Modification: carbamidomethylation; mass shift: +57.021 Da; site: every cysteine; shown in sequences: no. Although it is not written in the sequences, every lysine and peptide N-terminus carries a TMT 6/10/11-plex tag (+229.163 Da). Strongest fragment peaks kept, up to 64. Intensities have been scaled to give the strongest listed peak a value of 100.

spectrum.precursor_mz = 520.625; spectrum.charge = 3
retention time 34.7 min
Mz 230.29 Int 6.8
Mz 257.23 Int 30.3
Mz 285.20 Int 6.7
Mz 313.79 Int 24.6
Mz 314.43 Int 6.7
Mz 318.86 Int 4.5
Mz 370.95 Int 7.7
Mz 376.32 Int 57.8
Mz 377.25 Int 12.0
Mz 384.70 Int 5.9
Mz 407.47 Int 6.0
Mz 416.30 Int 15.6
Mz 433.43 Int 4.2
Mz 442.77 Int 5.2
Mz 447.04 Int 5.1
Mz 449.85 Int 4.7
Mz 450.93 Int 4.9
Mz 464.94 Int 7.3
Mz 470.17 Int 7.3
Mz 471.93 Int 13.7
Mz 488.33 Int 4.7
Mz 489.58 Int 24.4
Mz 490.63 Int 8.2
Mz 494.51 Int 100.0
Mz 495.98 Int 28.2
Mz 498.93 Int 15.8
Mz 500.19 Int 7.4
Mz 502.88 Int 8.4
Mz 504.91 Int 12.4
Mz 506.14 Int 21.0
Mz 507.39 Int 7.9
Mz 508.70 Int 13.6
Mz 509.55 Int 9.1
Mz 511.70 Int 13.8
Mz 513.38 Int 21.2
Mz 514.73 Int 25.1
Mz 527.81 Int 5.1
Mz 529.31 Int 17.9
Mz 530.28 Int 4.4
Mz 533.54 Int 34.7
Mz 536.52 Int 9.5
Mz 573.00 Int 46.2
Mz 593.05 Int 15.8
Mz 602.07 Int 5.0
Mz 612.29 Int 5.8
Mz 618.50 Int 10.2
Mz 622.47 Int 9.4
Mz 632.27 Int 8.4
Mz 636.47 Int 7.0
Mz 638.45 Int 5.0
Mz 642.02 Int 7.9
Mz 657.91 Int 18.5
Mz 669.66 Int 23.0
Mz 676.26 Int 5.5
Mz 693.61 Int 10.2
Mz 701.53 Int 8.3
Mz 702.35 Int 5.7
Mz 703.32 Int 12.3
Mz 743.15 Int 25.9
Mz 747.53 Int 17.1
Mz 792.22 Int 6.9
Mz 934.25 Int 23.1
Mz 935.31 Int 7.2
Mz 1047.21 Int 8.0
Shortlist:
1. NWSTTDIHK: 80%
Neutral mass: 1558.853 Da
Explained peaks: 257.23 (y2++), 313.79 (y3++), 376.32 (y1+), 377.25 (y1+ isotope), 513.38 (y2+), 514.73 (p-H2O+++), 593.05 (b8++)

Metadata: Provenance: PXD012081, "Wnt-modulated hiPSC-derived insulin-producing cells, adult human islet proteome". The sample derives from Homo sapiens. Recorded for this sample: run type: fraction series; material: hiPSC-derived pancreatic endocrine cells and adult pancreatic islets (mixed in TMT pool); extract: basic pH reversed-phase peptide fraction. Enzymatic digestion was performed using trypsin. Tandem mass spectra were obtained on Orbitrap Fusion by means of CID fragmentation. Low-resolution MS/MS; allow 0.5 m/z on fragment masses.